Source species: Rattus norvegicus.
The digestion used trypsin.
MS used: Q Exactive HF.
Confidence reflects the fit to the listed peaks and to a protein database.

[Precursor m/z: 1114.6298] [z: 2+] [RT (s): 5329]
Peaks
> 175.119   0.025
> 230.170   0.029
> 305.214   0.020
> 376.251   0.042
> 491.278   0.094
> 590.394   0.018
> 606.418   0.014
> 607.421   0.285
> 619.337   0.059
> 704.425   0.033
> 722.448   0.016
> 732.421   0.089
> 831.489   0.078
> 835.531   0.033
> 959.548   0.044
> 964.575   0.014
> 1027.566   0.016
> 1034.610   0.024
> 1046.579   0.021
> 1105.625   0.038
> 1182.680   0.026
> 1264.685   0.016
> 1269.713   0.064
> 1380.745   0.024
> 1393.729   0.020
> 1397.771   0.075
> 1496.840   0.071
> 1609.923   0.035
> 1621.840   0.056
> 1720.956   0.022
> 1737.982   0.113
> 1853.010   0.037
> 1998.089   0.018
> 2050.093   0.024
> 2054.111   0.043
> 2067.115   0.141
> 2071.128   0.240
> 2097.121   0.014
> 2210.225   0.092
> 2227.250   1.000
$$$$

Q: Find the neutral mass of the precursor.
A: The value is 2227.245 Da, the product of (m/z − 1.00728) and 2.

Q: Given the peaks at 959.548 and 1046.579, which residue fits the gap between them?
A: Measured gap 87.031 versus residue mass 87.032: a match to serine (S).

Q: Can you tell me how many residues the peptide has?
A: It has 14 residues.

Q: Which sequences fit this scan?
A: [TMTpro]-ADQLVQSFAELDK[TMTpro]R 99%

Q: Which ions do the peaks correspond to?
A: 175.119 -> y1+, 305.214 -> intact tag, 376.251 -> b1+, 491.278 -> b2+, 590.394 -> y2-NH3+, 607.421 -> y2+, 619.337 -> b3+, 704.425 -> a4+, 722.448 -> y3+, 732.421 -> b4+, 831.489 -> b5+, 835.531 -> y4+, 959.548 -> b6+, 964.575 -> y5+, 1027.566 -> b13++, 1046.579 -> b7+, 1105.625 -> p-H2O++, 1182.680 -> y7+, 1264.685 -> b9+, 1269.713 -> y8+, 1380.745 -> y9-NH3+, 1393.729 -> b10+, 1397.771 -> y9+, 1496.840 -> y10+, 1609.923 -> y11+, 1621.840 -> b12+, 1720.956 -> y12-NH3+, 1737.982 -> y12+, 1853.010 -> y13+

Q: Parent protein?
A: Spectrin, beta, non-erythrocytic 4 (Sptbn4, A0A0G2K677), residues 1456 to 1469; number of other genes with the same peptide: 1.

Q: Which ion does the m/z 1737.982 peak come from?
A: That's y12+ at m/z 1737.982, in other words the last 12 residues (QLVQSFAELDKR), charge 1+.

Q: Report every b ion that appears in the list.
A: b1, b2, b3, b4, b5, b6, b7, b9, b10, b12 and b13.